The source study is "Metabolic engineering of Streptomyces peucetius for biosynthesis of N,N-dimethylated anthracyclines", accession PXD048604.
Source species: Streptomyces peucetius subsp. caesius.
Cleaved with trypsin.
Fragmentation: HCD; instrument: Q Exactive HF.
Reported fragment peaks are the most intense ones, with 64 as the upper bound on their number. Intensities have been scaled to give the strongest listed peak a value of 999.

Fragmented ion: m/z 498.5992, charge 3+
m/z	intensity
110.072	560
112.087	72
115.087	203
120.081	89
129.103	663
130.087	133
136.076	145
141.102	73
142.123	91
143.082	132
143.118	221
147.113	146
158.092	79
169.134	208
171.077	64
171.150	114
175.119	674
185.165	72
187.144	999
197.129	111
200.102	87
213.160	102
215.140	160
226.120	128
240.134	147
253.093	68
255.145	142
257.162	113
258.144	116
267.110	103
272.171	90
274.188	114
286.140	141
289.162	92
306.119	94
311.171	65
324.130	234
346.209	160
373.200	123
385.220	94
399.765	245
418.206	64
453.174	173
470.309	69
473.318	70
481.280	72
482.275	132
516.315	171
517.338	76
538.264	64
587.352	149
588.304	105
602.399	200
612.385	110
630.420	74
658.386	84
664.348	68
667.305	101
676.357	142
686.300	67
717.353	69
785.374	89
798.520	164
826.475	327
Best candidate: AALDRHLEAVENR
Estimated confidence: high
Calculated monoisotopic mass: 1492.7746 Da | Mass error: +0.8 ppm | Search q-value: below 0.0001 | Source protein: Uncharacterized protein (OGH68_07040, A0ABY6I5I3) | Position in protein: 21-33 | Protein's organism: Streptomyces peucetius | Measured neutral mass: 1492.776 Da
Ion assignments: 110.072 (Imm-H); 112.087 (Imm-R-NH3); 115.087 (a2); 143.082 (b2); 158.092 (y1-NH3); 175.119 (y1); 255.145 (b5-H2O++); 289.162 (y2); 385.220 (internal-LDR); 418.206 (y3); 588.304 (y5); 664.348 (b6); 676.357 (y11++); 717.353 (y6)
Looks chimeric with: TLADHEPAAAGIAQK (3+, m/z 498.26): 147.113 (y1); 215.140 (b2); 346.209 (y3); 516.315 (y5); 538.264 (b5); 587.352 (y6); 658.386 (y7); 667.305 (b6); 826.475 (y9)